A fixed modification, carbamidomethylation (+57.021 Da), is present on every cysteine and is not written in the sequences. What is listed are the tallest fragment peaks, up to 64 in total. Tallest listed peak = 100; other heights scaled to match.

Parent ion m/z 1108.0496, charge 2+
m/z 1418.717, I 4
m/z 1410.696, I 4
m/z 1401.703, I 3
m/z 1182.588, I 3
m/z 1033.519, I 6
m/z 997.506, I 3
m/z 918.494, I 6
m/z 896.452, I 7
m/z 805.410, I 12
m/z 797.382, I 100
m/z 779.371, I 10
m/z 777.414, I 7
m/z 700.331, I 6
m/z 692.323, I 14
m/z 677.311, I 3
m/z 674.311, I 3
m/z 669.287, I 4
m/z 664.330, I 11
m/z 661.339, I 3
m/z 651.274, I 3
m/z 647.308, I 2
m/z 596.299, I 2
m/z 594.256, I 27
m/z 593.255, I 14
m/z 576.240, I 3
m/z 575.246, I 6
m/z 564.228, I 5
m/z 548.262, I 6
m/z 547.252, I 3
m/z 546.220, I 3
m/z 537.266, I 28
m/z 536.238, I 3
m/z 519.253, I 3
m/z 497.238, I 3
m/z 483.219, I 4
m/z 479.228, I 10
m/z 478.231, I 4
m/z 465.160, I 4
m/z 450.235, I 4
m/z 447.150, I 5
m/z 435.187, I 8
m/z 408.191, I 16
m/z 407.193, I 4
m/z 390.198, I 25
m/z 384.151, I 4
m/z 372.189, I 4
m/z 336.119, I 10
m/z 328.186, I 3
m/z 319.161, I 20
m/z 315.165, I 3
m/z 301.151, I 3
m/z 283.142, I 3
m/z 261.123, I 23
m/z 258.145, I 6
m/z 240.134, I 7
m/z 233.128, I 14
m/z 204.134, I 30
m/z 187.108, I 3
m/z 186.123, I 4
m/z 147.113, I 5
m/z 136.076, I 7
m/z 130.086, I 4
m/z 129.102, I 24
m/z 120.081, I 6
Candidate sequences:
#1 KEGYDVILDANTVPYFADGK (99%)
Formula: C101H151N23O33
Calculated mass: 2214.0845 Da
Precursor mass error: +0.1 ppm
Explained intensity: 89%
Precursor neutral mass: 2214.085 Da
Annotation: immonium F at 120.081, y1-18 at 129.102, y1-17 at 130.086, immonium Y at 136.076, y1 at 147.113, y2-18 at 186.123, y2-17 at 187.108, y2 at 204.134, int PY-28 at 233.128, b2-18 at 240.134, b2 at 258.145, int PY at 261.123, y3-18 at 301.151, b3 at 315.165, y3 at 319.161, int DVI at 328.186, int GYD at 336.119, y4-18 at 372.189, y4 at 390.198, int PYF at 408.191, int GYDV at 435.187, a4 at 450.235, int EGYD at 465.160, b4 at 478.231, int PYFA at 479.228, y5-18 at 519.253, y5 at 537.266, b5-18 at 575.246, b5 at 593.255, int PYFAD at 594.256, int PYFADG at 651.274, a6 at 664.330, b6-18 at 674.311, b6 at 692.323, y6 at 700.331, a7 at 777.414, y7-18 at 779.371, y7 at 797.382, b7 at 805.410, y8 at 896.452, b8 at 918.494, y9 at 997.506, b9 at 1033.519, y11 at 1182.588, y13 at 1410.696, b13 at 1418.717

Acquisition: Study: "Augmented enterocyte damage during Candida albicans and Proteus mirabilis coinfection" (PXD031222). Organisms in this study: Candida albicans and Proteus mirabilis HI4320. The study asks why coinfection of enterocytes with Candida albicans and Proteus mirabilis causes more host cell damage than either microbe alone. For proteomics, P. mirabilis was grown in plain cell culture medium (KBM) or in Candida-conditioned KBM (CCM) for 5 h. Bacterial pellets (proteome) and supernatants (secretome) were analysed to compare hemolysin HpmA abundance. Conditions of this sample: strain: HI4320; medium: KBM cell culture medium; treatment: none (unconditioned medium); time: 5 h. For digestion, trypsin was used. Acquisition instrument: Q Exactive HF.